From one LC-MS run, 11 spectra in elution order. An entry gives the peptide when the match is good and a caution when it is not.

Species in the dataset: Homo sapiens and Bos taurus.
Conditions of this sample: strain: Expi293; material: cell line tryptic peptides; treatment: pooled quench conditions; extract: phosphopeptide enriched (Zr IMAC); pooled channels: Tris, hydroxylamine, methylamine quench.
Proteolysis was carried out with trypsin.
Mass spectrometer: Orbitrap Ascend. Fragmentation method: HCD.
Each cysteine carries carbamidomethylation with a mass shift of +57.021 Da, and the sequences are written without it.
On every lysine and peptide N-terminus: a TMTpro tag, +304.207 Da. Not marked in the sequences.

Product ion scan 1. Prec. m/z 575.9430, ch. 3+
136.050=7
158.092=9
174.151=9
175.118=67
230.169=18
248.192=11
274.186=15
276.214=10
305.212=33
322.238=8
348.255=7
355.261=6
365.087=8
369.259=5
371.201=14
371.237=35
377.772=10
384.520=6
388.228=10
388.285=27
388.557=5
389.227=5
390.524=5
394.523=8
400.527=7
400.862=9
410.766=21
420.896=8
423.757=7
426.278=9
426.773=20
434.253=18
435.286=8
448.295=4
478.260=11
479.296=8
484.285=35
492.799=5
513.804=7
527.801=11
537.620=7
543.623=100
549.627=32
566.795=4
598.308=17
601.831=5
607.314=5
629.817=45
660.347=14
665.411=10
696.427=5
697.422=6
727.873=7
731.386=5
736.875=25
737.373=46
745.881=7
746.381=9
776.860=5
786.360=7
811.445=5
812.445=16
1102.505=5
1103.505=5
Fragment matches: none
Possible peptides: none found

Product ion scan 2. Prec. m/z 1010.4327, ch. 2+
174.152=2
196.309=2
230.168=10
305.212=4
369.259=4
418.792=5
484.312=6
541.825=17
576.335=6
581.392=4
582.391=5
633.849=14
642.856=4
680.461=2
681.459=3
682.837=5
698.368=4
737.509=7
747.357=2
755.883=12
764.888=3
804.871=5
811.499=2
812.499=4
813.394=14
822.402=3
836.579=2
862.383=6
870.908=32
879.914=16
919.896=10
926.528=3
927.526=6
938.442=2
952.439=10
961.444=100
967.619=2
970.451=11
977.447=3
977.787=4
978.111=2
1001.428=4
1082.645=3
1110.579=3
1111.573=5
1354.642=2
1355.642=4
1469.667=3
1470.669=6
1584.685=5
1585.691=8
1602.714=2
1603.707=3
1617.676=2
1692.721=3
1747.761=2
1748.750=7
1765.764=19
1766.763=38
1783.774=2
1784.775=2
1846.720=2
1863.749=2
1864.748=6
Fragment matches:
961.444 → precursor-H3PO4++
870.908 → b10-H3PO4++
633.849 → b6-H3PO4++
813.394 → b9-H3PO4++
755.883 → b8-H3PO4++
919.896 → b10++
737.509 → b1
576.335 → b5-H3PO4++
862.383 → b9++
804.871 → b8++
682.837 → b6++
1001.428 → precursor-H2O++
698.368 → b7-H3PO4++
305.212 → cleaved tag
1082.645 → b4
747.357 → b7++
836.579 → b2
967.619 → b3
Possible peptides:
#1 KVMDS[Phospho]DEDDDY: 0.99
Bond coverage: 9 of 10
Residues the ladder does not order: S5-D6

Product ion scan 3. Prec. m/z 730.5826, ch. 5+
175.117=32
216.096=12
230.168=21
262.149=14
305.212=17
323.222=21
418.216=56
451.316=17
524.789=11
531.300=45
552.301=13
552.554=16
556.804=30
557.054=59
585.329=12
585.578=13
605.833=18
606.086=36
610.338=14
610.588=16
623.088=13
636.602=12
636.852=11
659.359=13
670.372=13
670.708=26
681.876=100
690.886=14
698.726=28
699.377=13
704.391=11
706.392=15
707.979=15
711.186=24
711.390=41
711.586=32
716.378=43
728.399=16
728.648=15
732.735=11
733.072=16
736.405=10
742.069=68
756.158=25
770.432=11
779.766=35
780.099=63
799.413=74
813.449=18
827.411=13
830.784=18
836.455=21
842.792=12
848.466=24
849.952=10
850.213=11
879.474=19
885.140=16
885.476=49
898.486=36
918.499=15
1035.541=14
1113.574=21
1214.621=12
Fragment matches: none
Possible peptides: none found

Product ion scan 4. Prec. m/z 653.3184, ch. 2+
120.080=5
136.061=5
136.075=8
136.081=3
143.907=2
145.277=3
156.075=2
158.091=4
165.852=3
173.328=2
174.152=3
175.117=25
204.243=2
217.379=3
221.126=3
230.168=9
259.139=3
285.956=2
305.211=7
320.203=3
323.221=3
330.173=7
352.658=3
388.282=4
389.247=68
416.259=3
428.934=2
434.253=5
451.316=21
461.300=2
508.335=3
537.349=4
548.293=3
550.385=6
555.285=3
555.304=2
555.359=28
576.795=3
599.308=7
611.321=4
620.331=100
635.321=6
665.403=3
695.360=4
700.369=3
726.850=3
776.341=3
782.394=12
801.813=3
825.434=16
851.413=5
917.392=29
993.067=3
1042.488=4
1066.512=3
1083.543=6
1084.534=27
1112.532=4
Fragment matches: none
Possible peptides: unassigned

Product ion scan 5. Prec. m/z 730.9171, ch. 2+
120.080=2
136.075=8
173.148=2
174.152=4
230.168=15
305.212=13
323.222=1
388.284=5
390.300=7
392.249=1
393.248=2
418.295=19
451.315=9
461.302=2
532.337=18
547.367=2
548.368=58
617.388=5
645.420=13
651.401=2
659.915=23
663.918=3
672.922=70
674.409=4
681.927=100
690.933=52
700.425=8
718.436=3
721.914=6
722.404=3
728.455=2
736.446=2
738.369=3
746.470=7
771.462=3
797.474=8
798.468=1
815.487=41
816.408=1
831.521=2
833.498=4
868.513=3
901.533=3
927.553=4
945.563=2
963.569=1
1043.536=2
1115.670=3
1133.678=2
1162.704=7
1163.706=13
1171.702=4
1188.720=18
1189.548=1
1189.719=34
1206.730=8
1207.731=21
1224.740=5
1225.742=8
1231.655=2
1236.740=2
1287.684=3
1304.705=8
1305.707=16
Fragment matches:
681.927 → precursor-H3PO4++
548.368 → y2
815.487 → b5-H3PO4
418.295 → b1
532.337 → b2
305.212 → cleaved tag
645.420 → b3
451.315 → y1
746.470 → b4
390.300 → a1
721.914 → precursor-H2O++
617.388 → y3-H3PO4
718.436 → y4-H3PO4
722.404 → precursor-NH3++
945.563 → y6-H3PO4
1043.536 → y6
728.455 → b4-H2O
831.521 → y5-H3PO4
816.408 → y4
Possible peptides:
#1 LNLTS[Phospho]PK: 0.90
Bond coverage: 6 of 6
Residues the ladder does not order: none

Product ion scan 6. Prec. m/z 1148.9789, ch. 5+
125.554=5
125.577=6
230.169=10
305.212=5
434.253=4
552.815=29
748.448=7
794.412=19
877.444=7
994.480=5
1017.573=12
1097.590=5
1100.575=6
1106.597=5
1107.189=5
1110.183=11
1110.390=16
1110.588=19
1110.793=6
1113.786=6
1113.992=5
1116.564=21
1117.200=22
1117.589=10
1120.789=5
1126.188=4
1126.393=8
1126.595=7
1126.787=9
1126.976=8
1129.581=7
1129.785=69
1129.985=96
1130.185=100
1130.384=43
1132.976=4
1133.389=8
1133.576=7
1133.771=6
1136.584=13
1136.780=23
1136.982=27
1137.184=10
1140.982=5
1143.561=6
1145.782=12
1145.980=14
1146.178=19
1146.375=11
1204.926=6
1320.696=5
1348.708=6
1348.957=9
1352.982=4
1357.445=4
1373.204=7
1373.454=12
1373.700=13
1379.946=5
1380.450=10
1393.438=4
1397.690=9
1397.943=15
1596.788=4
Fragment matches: none
Possible peptides: not identified

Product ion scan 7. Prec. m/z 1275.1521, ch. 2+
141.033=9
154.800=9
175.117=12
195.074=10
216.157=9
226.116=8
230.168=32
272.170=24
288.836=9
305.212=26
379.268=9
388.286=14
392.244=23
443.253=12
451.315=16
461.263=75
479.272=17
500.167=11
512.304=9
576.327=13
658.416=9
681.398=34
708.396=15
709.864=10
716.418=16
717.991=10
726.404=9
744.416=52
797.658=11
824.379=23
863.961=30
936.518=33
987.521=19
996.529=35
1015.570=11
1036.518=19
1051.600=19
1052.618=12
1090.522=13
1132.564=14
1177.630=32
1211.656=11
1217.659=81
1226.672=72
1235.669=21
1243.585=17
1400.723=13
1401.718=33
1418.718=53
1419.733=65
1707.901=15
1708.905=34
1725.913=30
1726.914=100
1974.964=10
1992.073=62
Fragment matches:
461.263 → b2-H2O
744.416 → b5
681.398 → y6
936.518 → y9
305.212 → cleaved tag
272.170 → y2
392.244 → b1
1051.600 → b8
479.272 → b2
716.418 → a5
1707.901 → y18-H3PO4
576.327 → b3
1400.723 → y15-H3PO4
175.117 → y1
726.404 → b5-H2O
Possible peptides:
#1 SSPPAPPLPPGSGS[Phospho]PGTPQALPR: 0.70
#2 SSPPAPPLPPGS[Phospho]GSPGTPQALPR: 0.15
The fragments leave the site open.
From protein: SH3 domain-binding protein 1 (SH3BP1, Q9Y3L3)
Position in protein: 585-607

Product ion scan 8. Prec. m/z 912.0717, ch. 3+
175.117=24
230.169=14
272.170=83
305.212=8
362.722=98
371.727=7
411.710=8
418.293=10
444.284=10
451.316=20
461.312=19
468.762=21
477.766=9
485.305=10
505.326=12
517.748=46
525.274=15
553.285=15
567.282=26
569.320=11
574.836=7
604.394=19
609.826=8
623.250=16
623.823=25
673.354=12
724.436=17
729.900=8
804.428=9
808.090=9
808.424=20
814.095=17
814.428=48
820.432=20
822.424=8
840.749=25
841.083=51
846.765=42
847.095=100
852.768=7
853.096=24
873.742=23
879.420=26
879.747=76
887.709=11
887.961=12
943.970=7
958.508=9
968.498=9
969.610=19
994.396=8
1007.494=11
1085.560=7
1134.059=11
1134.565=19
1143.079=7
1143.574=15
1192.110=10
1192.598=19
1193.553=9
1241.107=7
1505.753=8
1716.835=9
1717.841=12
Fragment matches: none
Possible peptides: unknown

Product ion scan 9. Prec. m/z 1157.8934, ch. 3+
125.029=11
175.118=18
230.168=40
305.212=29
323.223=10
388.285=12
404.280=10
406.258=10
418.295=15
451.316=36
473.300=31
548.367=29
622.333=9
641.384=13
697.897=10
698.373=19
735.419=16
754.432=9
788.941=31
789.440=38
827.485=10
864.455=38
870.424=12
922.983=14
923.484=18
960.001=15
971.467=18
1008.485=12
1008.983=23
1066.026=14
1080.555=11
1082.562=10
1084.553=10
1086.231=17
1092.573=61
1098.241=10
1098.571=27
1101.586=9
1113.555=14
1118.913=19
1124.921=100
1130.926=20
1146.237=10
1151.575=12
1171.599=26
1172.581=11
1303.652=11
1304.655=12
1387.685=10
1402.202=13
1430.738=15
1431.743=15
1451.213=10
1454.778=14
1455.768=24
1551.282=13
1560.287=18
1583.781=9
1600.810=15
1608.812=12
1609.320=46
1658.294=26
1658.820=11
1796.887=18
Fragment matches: none
Possible peptides: no reliable match

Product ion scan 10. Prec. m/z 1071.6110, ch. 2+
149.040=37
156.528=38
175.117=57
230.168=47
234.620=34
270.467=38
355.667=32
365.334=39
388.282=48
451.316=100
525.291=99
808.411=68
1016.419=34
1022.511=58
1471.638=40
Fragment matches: none
Possible peptides: no peptide assigned

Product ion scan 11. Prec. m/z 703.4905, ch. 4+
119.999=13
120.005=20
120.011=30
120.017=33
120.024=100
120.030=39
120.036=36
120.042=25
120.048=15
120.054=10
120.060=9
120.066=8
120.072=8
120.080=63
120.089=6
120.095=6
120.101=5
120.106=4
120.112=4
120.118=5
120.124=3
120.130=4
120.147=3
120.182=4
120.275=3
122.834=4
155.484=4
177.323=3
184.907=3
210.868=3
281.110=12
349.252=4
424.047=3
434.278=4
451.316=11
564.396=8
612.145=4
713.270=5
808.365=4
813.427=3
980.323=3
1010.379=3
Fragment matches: none
Possible peptides: not identified